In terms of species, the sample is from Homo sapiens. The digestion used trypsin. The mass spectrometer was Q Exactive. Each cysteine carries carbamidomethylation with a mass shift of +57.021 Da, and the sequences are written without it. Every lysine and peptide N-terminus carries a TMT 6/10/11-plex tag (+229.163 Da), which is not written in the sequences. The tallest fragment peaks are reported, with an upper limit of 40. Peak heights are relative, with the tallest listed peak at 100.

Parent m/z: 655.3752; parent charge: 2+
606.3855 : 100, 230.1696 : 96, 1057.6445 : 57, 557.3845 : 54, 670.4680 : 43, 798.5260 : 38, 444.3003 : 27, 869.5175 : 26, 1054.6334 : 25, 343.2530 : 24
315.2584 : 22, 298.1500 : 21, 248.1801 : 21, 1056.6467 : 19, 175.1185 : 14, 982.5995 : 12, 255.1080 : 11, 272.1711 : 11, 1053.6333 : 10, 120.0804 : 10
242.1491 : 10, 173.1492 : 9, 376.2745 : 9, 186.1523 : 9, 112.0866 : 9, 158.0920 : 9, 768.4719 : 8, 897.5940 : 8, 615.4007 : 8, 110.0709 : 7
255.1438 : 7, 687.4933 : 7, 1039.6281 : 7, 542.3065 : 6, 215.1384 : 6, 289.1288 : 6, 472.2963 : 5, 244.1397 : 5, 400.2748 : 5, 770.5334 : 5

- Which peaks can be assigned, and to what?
  112.0866: immonium R-NH3; 158.0920: y1-NH3; 175.1185: y1; 215.1384: int(TL); 230.1696: tag ion; 242.1491: int(LQ); 244.1397: y2-H3PO4; 315.2584: a1; 343.2530: b1; 444.3003: b2; 542.3065: y5-H3PO4; 557.3845: b3; 606.3855: parent-H3PO4²⁺; 670.4680: b4; 768.4719: y7-H3PO4; 770.5334: a5; 798.5260: b5; 869.5175: y8-H3PO4; 897.5940: b6

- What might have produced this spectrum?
  LTLLQVAS[Phospho]R (0.99)

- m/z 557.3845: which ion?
  Identity of m/z 557.3845: b3 - the first 3 residues (LTL), charge 1+.

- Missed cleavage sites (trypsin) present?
  No missed cleavages.

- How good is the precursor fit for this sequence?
  m/z (calc) = 655.3757; error = -0.8 ppm.

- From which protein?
  Chromosome-associated kinesin KIF4A (KIF4A, O95239), residues 994 to 1002.